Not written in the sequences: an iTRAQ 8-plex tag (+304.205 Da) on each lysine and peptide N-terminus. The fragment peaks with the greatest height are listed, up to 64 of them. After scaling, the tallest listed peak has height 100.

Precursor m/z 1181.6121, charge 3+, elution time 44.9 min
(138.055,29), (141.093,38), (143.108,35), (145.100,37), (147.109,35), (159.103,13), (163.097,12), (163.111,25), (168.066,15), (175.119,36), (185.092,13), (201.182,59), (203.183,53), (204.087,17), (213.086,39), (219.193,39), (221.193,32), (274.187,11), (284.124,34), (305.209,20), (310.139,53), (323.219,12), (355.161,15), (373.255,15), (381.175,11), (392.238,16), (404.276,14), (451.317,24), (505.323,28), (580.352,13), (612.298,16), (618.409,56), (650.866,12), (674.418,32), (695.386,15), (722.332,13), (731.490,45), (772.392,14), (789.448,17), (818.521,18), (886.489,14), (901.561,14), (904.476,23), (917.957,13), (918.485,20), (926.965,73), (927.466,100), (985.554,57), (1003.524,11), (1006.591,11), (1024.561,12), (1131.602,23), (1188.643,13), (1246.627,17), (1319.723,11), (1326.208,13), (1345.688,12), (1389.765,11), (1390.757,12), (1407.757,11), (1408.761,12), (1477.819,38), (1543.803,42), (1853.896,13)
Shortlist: {"SLILSTSQTTAPDAPPDPTVDQVDDTSIVVR": 0.99}
Monoisotopic mass: 3541.8306 Da
Share of listed intensity explained: 49%
Backbone bonds with an ion: 18 of 30
Measured neutral mass: 3541.814 Da
Order not fixed by the main ion series: T6-S7, Q8-A14, P15-D17, P18-T19, T26-I28
Labelled peaks: 175.119 -> y1, 274.187 -> y2, 373.255 -> y3, 674.418 -> y6, 789.448 -> y7, 904.476 -> y8, 1003.524 -> y9, 1131.602 -> y10, 1246.627 -> y11, 1345.688 -> y12, 1543.803 -> y14, 772.392 -> y14^2+, 926.965 -> y17^2+, 392.238 -> b1, 505.323 -> b2, 618.409 -> b3, 731.490 -> b4, 818.521 -> b5, 1006.591 -> b7, 917.957 -> y17-H2O^2+, 901.561 -> b6-H2O, 1319.723 -> b10-NH3, 1389.765 -> b11-H2O, 1390.757 -> b11-NH3, 284.124 -> int(APD), 310.139 -> int(PPD), 355.161 -> int(APDA), 381.175 -> int(PDAP), 305.209 -> tag ion, 927.466 -> y17^2+ iso1

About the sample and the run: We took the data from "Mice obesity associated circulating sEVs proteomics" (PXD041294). Sample details: organism: Mus musculus; strain: C57BL/6; material: circulating small extracellular vesicles from blood; extract: ultracentrifugation-purified small extracellular vesicles, tryptic peptides; diet: control diet and high fat diet samples mixed (iTRAQ). enzyme=trypsin. MS/MS acquired on Q Exactive.